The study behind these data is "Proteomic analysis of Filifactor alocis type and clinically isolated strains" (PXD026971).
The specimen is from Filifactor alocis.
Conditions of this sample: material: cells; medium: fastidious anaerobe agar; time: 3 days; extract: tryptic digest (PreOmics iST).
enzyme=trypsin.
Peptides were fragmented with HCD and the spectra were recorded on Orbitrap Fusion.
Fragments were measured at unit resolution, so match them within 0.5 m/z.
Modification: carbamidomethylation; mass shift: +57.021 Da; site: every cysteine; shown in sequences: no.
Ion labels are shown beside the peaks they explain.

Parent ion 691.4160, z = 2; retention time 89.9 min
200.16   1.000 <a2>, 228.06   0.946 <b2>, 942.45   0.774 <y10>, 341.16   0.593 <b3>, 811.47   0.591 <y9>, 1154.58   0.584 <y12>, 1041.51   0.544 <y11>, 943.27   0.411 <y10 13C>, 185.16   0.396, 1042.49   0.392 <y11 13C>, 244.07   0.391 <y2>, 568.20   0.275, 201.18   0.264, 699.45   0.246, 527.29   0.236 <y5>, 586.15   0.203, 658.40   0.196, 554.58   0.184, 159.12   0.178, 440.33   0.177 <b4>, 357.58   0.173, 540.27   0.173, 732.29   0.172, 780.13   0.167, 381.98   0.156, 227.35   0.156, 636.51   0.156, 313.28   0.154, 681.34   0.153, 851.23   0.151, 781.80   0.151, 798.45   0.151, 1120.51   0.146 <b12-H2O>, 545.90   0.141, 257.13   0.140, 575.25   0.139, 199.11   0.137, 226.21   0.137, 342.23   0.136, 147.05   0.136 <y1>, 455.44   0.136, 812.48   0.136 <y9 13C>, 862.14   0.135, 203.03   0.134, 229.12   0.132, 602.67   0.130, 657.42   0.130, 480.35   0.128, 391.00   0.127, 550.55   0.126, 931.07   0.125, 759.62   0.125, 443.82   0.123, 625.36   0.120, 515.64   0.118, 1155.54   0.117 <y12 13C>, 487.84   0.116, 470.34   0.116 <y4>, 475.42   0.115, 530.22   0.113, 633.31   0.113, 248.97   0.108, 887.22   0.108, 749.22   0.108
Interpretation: NILVMGGGLGLLPK
Match confidence: 99%
Runners-up: n/a
Modifications: none | Elemental formula: C63H112N16O16S | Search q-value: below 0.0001 | Taxon: Filifactor alocis